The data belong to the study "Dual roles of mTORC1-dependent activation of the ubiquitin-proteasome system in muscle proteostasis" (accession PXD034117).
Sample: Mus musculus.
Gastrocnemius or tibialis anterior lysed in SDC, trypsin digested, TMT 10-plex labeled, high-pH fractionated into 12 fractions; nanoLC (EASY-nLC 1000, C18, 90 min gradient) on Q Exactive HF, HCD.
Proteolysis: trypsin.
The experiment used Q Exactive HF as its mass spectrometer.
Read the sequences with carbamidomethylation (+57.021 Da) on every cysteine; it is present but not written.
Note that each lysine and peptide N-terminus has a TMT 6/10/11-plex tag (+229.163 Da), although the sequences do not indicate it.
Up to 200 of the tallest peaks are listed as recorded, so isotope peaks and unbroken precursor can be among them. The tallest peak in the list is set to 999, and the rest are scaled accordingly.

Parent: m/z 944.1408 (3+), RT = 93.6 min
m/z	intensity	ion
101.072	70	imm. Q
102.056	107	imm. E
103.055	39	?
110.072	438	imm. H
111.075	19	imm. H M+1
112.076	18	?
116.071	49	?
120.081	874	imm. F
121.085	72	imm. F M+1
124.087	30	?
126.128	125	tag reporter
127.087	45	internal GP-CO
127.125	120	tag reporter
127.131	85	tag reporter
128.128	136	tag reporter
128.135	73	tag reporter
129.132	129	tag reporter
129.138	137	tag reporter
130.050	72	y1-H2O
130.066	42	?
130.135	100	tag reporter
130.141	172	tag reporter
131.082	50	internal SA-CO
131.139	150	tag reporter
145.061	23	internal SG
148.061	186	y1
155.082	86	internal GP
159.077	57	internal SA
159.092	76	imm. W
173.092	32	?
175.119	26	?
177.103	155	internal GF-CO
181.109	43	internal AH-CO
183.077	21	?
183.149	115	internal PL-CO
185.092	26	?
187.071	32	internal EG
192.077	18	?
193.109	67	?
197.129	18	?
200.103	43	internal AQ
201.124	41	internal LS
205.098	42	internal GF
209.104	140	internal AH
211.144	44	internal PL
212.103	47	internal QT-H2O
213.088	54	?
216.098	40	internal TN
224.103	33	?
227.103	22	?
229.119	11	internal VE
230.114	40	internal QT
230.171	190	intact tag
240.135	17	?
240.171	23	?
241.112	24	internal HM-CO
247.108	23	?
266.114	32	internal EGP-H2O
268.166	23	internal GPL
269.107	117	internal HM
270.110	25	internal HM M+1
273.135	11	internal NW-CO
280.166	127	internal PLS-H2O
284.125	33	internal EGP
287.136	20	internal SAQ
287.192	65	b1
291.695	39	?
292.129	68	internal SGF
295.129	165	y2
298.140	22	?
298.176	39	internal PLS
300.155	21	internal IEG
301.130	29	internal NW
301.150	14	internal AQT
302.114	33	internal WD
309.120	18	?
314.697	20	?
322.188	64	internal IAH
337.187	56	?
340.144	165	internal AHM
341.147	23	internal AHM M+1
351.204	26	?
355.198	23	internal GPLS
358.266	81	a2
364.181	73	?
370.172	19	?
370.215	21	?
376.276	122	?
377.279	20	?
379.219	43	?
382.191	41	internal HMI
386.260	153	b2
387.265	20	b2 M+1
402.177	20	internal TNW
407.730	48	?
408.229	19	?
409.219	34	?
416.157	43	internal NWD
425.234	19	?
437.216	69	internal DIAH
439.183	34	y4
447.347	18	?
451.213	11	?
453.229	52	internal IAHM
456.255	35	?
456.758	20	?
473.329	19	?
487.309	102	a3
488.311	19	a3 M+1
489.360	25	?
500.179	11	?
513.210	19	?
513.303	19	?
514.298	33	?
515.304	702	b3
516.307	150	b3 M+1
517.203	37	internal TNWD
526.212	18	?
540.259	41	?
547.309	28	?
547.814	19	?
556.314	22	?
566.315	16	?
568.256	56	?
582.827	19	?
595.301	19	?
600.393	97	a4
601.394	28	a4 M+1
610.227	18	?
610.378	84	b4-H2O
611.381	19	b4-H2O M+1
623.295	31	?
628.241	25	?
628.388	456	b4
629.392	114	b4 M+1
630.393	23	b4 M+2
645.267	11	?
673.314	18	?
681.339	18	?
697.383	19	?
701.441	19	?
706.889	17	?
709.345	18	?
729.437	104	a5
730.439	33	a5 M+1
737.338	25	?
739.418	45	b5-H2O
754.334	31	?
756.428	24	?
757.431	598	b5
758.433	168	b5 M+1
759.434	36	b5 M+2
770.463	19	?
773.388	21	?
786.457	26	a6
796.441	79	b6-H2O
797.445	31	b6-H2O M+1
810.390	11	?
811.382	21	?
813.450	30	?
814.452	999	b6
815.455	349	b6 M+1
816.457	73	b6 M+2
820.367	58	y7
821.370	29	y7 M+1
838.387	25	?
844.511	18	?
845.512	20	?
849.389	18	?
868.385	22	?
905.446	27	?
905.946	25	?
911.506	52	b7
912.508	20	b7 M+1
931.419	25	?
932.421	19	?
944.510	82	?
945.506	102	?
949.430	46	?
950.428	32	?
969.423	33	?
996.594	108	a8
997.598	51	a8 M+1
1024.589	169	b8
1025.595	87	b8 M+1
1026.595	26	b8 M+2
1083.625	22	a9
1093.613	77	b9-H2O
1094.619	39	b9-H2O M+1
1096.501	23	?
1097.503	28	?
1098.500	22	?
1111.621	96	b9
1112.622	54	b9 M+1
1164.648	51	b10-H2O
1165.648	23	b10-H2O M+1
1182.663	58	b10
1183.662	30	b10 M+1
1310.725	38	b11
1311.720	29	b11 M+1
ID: GVEIEGPLSAQTNWDIAHMISGFE, secure
Modified residues: only the fixed ones; Theoretical neutral mass: 2829.3846 Da; Mass error: +5.6 ppm; Taxon: Mus musculus; Residues the ladder does not order: T12-A17, H18-I20, S21-G22